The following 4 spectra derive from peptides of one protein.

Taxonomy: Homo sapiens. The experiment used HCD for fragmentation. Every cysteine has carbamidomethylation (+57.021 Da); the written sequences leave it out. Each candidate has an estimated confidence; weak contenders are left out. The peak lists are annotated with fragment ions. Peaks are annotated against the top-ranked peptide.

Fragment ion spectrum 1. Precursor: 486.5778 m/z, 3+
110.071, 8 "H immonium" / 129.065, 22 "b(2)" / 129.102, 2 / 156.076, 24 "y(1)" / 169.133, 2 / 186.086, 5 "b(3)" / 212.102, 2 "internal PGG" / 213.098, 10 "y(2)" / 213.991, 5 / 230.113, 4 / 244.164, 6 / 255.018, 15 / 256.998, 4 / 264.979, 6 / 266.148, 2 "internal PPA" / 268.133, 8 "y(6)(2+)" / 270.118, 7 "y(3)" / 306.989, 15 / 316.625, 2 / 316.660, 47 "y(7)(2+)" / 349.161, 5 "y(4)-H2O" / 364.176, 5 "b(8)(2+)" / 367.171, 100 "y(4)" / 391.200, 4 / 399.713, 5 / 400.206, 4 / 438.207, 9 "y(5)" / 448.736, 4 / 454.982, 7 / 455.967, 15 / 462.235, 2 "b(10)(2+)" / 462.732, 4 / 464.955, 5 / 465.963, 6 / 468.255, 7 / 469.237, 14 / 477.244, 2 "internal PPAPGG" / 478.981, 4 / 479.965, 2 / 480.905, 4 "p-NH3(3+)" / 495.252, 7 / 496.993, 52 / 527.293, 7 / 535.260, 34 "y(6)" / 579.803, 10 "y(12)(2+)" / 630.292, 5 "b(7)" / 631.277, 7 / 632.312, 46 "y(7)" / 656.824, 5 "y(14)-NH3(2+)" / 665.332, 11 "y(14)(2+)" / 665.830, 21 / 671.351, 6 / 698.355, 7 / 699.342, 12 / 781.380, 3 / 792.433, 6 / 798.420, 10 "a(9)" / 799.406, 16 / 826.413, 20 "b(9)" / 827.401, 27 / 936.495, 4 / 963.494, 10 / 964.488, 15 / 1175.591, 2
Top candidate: GAGNSSRPVPPAPGGH 0.99

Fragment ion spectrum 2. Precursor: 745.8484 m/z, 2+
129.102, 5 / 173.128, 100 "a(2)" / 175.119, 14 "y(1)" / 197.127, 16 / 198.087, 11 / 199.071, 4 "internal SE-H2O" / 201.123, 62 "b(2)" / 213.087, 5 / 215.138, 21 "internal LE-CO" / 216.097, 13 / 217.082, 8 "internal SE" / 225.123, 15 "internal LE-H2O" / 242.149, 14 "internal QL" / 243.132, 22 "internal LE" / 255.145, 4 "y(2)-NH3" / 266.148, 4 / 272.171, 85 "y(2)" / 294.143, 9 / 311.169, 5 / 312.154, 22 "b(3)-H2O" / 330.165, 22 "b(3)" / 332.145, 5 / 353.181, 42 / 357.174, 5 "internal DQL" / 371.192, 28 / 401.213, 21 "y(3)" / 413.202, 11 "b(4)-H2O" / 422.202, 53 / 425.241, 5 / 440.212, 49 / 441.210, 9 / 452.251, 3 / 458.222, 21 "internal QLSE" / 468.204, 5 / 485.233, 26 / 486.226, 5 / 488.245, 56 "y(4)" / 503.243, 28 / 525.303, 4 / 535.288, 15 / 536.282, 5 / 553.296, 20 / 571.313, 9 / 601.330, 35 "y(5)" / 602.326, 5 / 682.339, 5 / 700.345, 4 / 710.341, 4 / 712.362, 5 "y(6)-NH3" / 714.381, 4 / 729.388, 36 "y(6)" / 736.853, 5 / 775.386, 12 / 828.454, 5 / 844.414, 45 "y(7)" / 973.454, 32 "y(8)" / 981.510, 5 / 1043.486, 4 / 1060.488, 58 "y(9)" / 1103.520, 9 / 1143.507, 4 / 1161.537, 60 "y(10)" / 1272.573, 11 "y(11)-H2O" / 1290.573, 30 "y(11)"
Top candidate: SLETSEDQLSEPR 0.99

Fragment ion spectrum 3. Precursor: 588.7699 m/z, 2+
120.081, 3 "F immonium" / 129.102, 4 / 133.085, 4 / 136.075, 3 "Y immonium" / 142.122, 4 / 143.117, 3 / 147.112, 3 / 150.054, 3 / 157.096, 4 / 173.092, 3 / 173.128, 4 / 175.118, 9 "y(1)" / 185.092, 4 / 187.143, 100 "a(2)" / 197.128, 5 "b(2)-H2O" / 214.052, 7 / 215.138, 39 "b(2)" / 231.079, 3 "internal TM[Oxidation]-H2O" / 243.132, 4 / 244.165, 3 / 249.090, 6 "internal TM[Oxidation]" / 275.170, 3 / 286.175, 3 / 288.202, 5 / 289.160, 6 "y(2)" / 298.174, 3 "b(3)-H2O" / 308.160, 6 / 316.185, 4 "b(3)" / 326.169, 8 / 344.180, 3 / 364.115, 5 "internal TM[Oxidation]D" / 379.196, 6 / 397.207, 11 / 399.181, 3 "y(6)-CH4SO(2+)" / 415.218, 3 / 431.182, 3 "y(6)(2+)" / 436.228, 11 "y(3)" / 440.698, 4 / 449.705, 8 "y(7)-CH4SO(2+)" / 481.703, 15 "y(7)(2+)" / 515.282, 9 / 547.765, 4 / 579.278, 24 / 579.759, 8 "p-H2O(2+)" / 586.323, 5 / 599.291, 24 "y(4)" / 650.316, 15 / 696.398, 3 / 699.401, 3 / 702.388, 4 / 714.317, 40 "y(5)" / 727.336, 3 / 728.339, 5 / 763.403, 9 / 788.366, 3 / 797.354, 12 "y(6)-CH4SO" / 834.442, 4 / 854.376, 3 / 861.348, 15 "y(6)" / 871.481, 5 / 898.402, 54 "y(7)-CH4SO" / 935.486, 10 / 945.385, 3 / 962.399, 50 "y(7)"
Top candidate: TITM[Oxidation]DYFNR 0.99

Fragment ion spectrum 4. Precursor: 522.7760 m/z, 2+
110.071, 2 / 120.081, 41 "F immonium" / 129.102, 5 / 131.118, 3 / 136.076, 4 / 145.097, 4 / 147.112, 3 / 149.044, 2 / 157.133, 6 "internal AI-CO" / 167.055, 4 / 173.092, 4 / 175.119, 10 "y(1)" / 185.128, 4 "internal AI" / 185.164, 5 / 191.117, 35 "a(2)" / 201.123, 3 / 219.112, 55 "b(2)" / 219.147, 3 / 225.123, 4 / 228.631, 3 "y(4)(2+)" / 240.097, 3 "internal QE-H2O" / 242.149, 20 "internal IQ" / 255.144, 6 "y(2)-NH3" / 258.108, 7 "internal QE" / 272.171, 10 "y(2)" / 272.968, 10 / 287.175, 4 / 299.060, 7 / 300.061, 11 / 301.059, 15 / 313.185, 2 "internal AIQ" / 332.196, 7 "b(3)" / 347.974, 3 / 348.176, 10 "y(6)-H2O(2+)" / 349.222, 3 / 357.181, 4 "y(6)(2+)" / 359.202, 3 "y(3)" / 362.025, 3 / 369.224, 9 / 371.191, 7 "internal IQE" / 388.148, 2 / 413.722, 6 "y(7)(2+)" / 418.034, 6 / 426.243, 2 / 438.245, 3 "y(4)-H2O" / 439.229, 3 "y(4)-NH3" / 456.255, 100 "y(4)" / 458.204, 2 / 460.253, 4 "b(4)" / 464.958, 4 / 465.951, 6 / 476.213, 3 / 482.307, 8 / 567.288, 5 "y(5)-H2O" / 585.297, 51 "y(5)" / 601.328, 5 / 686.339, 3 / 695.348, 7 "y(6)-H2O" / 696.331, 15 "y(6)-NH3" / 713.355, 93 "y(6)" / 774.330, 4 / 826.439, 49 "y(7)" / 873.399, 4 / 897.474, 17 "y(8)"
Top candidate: FAIQEPSPR 0.99

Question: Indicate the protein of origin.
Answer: Transmembrane protein 108 (TMEM108, Q6UXF1).

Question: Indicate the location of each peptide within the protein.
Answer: FAIQEPSPR (27-35), GAGNSSRPVPPAPGGH (175-190), TITMDYFNR (511-519), SLETSEDQLSEPR (530-542).

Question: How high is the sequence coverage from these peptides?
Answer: Of the 575 residues in the protein, the peptides cover 47, or 8%.